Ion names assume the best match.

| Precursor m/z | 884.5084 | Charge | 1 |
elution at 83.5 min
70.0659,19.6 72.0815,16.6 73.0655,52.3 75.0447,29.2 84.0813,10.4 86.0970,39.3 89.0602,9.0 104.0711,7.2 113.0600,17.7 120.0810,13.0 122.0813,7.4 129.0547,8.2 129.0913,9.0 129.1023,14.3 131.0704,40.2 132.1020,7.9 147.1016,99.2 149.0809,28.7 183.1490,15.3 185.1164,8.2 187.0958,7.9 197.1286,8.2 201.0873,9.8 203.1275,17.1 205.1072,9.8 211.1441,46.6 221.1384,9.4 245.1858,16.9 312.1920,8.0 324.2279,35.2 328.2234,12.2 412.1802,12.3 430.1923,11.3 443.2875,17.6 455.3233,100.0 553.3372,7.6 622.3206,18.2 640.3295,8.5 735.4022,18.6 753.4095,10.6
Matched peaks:
- 132.1020: y1
- 245.1858: y2
- 455.3233: y4
- 201.0873: b2
- 430.1923: b4
- 640.3295: b6
- 753.4095: b7
- 412.1802: b4-18
- 622.3206: b6-18
- 735.4022: b7-18
- 312.1920: internal-TPI
- 324.2279: internal-PIL
- 70.0659: immonium P
- 86.0970: immonium L/I
ID: AEQTPILL, 0.98
PTMs: none | Chemical formula: C40H69N9O13 | Error: -0.4 ppm | Bonds covered: 4 of 7 | Source protein: Leucine-rich PPR motif-containing protein, mitochondrial (LRPPRC, P42704) | Precursor neutral mass: 883.501 Da | Stretches of unproven order: A1-E2, Q3-T4, P5-I6

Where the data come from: Sample from Homo sapiens. The sample: strain: HMy2.C1R transfected with HLA-B*40:02; material: B lymphoblastoid cells; extract: HLA class I-bound peptides (W6/32 immunoaffinity, acid elution). No protease was added before measurement. Instrument and fragmentation method: Q Exactive, HCD.